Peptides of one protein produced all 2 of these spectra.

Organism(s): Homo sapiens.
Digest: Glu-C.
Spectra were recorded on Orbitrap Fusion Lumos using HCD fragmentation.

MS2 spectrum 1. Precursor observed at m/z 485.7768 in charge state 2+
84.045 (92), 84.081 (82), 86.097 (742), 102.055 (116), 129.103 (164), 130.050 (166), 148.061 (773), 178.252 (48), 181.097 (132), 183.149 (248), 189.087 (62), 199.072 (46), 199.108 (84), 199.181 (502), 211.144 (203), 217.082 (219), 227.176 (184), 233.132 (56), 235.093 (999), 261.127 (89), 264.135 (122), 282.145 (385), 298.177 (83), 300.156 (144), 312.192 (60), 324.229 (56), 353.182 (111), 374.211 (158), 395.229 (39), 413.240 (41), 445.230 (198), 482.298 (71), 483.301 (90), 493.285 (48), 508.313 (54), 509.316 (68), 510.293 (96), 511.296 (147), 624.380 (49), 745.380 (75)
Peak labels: 148.06 is y1 +E; 235.09 is y2 +S; 445.23 is y4 +PI; 227.18 is b2 +IL; 324.23 is b3 +P; 130.05 is y1-H2O; 217.08 is y2-H2O; 508.31 is b5-H2O; 199.18 is a2; 181.10 is int PT-H2O; 183.15 is int LP-CO; 199.11 is int PT; 211.14 is int LP; 282.15 is int PTT-H2O; 298.18 is int PIS; 300.16 is int PTT; 312.19 is int LPT; 413.24 is int LPTT; 510.29 is int PTTPI; 84.05 is immonium E-H2O; 86.10 is immonium L/I; 102.06 is immonium E
Match: ILPTTPISE (99%)

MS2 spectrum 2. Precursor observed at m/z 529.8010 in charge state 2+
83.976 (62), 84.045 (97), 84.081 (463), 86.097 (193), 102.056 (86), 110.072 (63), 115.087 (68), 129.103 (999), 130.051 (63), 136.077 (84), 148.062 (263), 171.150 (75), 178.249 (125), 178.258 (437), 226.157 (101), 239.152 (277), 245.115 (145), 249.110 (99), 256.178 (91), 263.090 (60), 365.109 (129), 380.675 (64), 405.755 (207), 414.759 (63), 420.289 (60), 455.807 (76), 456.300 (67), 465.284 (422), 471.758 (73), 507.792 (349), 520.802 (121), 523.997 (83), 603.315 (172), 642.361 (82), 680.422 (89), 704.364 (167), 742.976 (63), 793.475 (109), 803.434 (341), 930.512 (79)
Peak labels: 148.06 is y1 +E; 249.11 is y2 +T; 603.32 is y5 +PTR; 704.36 is y6 +T; 803.43 is y7 +V; 256.18 is b2 +VR; 456.30 is b4 +VT; 405.76 is b7(2+) +PTR; 130.05 is y1-H2O; 471.76 is y8-NH3(2+); 239.15 is b2-NH3; 793.48 is b7-NH3; 520.80 is parent-H2O(2+); 84.05 is immonium E-H2O; 102.06 is immonium E
Match: VRVTPTRTE (99%)

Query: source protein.
Small ribosomal subunit protein uS3 (RPS3, P23396).

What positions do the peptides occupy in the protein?
VRVTPTRTE (39-47), ILPTTPISE (217-225).

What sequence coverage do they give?
They cover 18 of 243 residues (7%).